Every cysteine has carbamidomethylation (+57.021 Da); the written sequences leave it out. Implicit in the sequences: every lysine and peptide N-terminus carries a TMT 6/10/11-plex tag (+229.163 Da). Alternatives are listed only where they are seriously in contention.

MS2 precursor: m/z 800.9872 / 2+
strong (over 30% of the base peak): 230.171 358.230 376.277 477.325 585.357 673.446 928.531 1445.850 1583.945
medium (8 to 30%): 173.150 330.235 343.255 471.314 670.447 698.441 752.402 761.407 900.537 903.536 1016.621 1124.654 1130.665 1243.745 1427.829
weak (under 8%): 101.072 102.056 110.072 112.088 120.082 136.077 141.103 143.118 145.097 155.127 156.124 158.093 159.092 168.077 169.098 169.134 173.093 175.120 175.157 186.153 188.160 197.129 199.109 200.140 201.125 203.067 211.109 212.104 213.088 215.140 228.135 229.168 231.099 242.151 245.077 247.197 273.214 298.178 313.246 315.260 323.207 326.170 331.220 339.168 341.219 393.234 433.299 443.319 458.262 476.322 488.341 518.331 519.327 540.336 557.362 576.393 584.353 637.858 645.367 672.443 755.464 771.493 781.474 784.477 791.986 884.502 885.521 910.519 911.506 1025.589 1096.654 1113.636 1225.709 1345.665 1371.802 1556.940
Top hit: QLNLTEPVTK (prob. 99%)
Molecular formula: C66[13C]8H127N15[15N]2O21 | Calculated mass: 1599.9602 Da | Precursor error: -0.2 ppm | Share of listed intensity explained: 70% | Taxon: Cupriavidus necator | Neutral mass: 1599.960 Da | Order taken from the database: T5-E6
Annotation: intact tag 230.17, y4 673.45, b1 358.23, b3 585.36, b6 928.53, y1 376.28, y2 477.33, b2 471.31, b4 698.44, a1 330.24, y6 903.54, y9 1243.75, y8 1130.67, a4 670.45, a6 900.54, y7 1016.62, b8 1124.65, a2 443.32, internal-LN 228.14, y5-H2O 784.48, b5-H2O 781.47, a3 557.36, precursor-H2O(2+) 791.99, b6-H2O 910.52, internal-PV 197.13, b6-NH3 911.51, b7 1025.59, Q immonium 101.07, y3 576.39, a8 1096.65, b9 1225.71, internal-EPV 326.17, internal-PV-CO 169.13, internal-PVT 298.18, internal-TE-H2O 213.09, y8-NH3 1113.64, y6-H2O 885.52, internal-VT 201.13, internal-TE 231.10, E immonium 102.06, internal-LT 215.14, internal-LN-CO 200.14, y5-NH3(2+) 393.23, internal-LNL 341.22

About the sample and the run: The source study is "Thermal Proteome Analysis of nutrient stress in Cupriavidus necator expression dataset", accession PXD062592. Material from Cupriavidus necator H16 was analysed. Recorded for this sample: strain: H16; material: cells. Protease: trypsin. Acquisition was done on Q Exactive. Note that fragments of known charge are reported as if singly charged.